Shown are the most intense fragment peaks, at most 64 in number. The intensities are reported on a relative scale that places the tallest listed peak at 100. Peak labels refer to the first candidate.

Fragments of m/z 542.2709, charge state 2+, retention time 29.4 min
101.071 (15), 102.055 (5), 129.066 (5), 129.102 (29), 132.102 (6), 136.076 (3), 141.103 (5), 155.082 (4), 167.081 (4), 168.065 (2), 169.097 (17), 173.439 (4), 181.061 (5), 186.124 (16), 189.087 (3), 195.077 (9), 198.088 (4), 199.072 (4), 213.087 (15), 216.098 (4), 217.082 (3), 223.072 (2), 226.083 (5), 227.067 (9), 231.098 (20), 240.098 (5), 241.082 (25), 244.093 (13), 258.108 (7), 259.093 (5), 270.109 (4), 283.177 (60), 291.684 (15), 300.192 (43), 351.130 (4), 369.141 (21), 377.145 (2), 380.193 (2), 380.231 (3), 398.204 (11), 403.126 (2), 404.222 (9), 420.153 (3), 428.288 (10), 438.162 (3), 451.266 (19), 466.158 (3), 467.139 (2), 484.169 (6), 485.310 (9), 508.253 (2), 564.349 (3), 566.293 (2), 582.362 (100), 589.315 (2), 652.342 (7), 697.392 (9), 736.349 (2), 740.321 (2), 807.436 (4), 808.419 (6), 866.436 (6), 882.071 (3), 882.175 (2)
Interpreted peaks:
ion	m/z
y1	132.102
y3	300.192
y4	428.288
y5	485.310
y6	582.362
y6++	291.684
y7	697.392
b2	259.093
y8-H2O	807.436
y8-NH3	808.419
y8-H2O++	404.222
b2-H2O	241.082
b3-H2O	369.141
b4-H2O	484.169
a1	102.055
a2	231.098
PA-CO internal	141.103
PG internal	155.082
PA internal	169.097
GK internal	186.124
DP internal	213.087
QD-CO internal	216.098
EQ-H2O internal	240.098
QD internal	244.093
EQ internal	258.108
DPG internal	270.109
PGK internal	283.177
PGKP internal	380.231
DPGK internal	398.204
PGKPA internal	451.266
immonium Q	101.071
Possible peptides:
#1 EEQDPGKPAL (confident, 99%)
PTMs: none
Monoisotopic mass: 1082.5244 Da
Precursor error: +2.6 ppm
Intensity explained: 77%
Bond coverage: 7 of 9
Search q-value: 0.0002
Protein: Interleukin-17 receptor A (IL17RA, Q96F46)
Location: 817-826
Protein's organism: Homo sapiens
Precursor neutral mass: 1082.527 Da

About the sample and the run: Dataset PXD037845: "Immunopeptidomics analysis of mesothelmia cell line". Taxon: Homo sapiens. The samples were not digested with a protease. Recorded on Orbitrap Fusion.